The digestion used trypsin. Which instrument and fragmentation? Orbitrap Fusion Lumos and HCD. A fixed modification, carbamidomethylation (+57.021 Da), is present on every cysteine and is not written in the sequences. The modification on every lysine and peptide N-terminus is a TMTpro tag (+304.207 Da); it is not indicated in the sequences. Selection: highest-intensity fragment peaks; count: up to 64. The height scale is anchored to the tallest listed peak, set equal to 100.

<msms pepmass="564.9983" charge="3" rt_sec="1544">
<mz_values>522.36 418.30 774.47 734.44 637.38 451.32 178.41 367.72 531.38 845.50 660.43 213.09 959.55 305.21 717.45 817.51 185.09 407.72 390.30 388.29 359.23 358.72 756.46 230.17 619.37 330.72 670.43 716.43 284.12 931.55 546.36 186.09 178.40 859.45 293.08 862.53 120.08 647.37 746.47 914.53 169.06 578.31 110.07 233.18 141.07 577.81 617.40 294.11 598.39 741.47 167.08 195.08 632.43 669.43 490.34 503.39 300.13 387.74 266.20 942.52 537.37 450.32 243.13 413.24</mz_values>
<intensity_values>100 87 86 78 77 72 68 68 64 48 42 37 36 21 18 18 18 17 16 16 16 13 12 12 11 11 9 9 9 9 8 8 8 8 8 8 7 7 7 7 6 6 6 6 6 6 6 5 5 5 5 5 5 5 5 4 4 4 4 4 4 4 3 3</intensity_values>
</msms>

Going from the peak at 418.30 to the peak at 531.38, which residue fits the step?
A gap of 113.08 fits leucine or isoleucine (L/I), residue mass 113.08.

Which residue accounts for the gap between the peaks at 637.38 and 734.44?
The residue matching the gap of 97.06 is proline (P), residue mass 97.05.

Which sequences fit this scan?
{"LLEGGANPDAK": "99%"}

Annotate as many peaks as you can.
ion	m/z
y2	522.36
b1	418.30
b5	774.47
y4	734.44
y3	637.38
y1	451.32
y4²⁺	367.72
b2	531.38
b6	845.50
b3	660.43
int(PD)	213.09
b7	959.55
whole tag	305.21
b4	717.45
a6	817.51
int(PD-CO)	185.09
a1	390.30
y4-H2O²⁺	358.72
b5-H2O	756.46
y3-H2O	619.37
y4-H2O	716.43
int(PDA)	284.12
a7	931.55
int(AN)	186.09
a5	746.47
a3	632.43
a2	503.39
int(GGAN)	300.13
b7-NH3	942.52
int(LE)	243.13

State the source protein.
26S proteasome non-ATPase regulatory subunit 10 (PSMD10, O75832), residues 125 to 135.

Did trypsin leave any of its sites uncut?
There are none.

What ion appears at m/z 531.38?
You are looking at b2 at m/z 531.38, which corresponds to the first 2 residues (LL), charge 1+.

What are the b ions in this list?
b1, b2, b3, b4, b5, b6 and b7.